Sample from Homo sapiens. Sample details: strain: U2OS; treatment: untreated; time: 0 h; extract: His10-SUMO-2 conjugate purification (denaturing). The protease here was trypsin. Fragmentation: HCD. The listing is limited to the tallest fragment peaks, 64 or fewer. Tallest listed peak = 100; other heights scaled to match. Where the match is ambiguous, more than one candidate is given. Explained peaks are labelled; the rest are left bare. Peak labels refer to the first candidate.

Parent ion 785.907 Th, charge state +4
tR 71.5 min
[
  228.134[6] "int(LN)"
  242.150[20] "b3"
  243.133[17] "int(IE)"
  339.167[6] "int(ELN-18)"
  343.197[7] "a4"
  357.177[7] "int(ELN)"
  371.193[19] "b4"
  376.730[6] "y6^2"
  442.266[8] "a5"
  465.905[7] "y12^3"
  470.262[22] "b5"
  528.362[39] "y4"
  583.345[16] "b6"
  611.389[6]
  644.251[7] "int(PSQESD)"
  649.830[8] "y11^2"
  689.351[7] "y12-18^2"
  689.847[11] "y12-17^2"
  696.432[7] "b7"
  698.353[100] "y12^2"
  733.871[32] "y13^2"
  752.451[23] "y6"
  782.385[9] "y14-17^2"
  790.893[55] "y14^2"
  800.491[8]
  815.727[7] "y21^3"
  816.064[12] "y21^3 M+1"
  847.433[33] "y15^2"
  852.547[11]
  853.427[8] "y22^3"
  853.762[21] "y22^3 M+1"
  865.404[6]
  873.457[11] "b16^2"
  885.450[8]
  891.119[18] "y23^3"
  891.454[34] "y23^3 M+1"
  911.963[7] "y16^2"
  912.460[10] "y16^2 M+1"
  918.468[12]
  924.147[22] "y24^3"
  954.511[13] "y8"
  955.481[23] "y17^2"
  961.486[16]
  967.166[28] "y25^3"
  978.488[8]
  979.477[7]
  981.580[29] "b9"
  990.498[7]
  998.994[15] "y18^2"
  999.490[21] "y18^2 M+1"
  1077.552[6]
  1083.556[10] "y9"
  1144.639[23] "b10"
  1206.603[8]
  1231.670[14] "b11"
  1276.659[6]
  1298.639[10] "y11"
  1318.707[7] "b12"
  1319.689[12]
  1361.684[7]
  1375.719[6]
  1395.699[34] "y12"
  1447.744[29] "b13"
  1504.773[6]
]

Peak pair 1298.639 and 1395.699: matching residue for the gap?
Here the gap is 97.060, a match for proline (P) with its residue mass of 97.053.

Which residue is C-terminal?
Lysine, written K.

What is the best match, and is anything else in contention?
GAIEVLIREYSSELNAPSQESDSHPRKK (0.99)

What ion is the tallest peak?
m/z 698.353 is identified as y12^2, representing the last 12 residues (PSQESDSHPRKK), charge 2+.

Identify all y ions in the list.
y4, y6, y8, y9, y11, y12, y13, y14, y15, y16, y17, y18, y21, y22, y23, y24 and y25.